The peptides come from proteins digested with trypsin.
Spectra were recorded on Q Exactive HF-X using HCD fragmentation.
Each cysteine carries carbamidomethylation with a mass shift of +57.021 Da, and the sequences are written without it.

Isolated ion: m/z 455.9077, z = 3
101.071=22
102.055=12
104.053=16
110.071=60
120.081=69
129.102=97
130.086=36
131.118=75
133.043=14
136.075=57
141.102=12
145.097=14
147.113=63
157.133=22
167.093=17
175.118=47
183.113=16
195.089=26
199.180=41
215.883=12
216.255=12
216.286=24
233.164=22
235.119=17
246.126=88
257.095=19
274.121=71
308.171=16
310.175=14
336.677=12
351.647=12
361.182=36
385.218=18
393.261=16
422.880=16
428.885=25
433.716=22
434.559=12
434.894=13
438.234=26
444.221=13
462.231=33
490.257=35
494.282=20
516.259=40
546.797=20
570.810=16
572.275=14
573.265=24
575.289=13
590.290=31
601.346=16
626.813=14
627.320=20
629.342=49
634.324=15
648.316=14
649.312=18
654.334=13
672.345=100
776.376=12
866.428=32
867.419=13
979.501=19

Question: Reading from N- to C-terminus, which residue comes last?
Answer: Lysine (K)

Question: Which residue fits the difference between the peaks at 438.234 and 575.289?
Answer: The observed gap, 137.055, agrees with the residue mass of histidine (H), 137.059.

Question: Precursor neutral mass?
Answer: Applying (m/z − 1.00728) × 3 yields 1364.701 Da.

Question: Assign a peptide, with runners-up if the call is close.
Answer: LCIIGHPHGAYK (99%)

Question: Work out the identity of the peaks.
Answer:
672.345  y6
129.102  y1-18
246.126  a2
274.121  b2
147.113  y1
110.071  imm(H)
136.075  imm(Y)
130.086  y1-17
490.257  y9^2
866.428  y8
438.234  y4
433.716  y8^2
546.797  y10^2
627.320  y11^2 iso1
979.501  y9
308.171  IGH internal
310.175  y2
133.043  imm(C(cam))
626.813  y11^2
575.289  y5
336.677  y6^2